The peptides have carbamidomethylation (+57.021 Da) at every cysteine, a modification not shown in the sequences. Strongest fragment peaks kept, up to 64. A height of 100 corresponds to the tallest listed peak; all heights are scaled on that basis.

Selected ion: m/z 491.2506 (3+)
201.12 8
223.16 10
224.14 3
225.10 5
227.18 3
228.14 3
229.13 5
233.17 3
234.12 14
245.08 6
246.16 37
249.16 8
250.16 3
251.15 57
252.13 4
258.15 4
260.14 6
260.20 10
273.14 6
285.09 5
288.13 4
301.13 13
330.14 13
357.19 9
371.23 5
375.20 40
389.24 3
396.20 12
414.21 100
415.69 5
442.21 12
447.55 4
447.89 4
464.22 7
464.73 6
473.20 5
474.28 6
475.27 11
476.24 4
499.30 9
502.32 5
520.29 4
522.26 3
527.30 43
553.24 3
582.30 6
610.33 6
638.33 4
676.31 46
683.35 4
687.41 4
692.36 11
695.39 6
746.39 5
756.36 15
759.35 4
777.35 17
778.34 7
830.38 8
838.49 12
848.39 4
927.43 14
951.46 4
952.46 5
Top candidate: LHYIPATWDEAR
P(correct): 99%
Modified residues: none | Chemical formula: C68H98N18O19 | Monoisotopic mass: 1470.7256 Da | Intensity explained: 68% | Bonds covered: 8 of 11 | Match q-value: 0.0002 | Residues whose order the peaks leave open: L1-H2, W8-D9, A11-R12
Annotated peaks:
- 246.16: y2+
- 375.20: y3+
- 676.31: y5+
- 777.35: y6+
- 848.39: y7+
- 251.15: b2+
- 414.21: b3+
- 527.30: b4+
- 695.39: b6+
- 229.13: y2-NH3+
- 357.19: y3-H2O+
- 473.20: y4-NH3+
- 330.14: y5-NH3++
- 759.35: y6-H2O+
- 830.38: y7-H2O+
- 415.69: y7-H2O++
- 927.43: y8-H2O+
- 464.22: y8-H2O++
- 396.20: b3-H2O+
- 223.16: a2+
- 499.30: a4+
- 245.08: int(DE)
- 260.14: int(TW-CO)
- 273.14: int(HY-CO)
- 288.13: int(TW)
- 301.13: int(HY)

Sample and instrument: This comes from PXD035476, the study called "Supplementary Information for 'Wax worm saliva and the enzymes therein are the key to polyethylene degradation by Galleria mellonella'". Organism(s): Galleria mellonella. The study asks whether wax worm (Galleria mellonella larva) saliva and its enzymes oxidize and depolymerize polyethylene. Saliva proteins were profiled by shotgun proteomics, and fractions from size exclusion and ion exchange chromatography were analysed to narrow down candidate oxidases. Saliva diluted in Tris-Cl/NaCl/DTT/glycerol buffer; tryptic peptides separated on Easy-nLC 1000 with PepMap C18 (15 cm), 60 min gradient; Q Exactive HF, data-dependent top-15 HCD, positive mode; Sequest/Proteome Discoverer search. Sample conditions: material: saliva; time: larva; medium: beeswax. Proteolysis was carried out with trypsin. Mass spectrometer used: Q Exactive HF.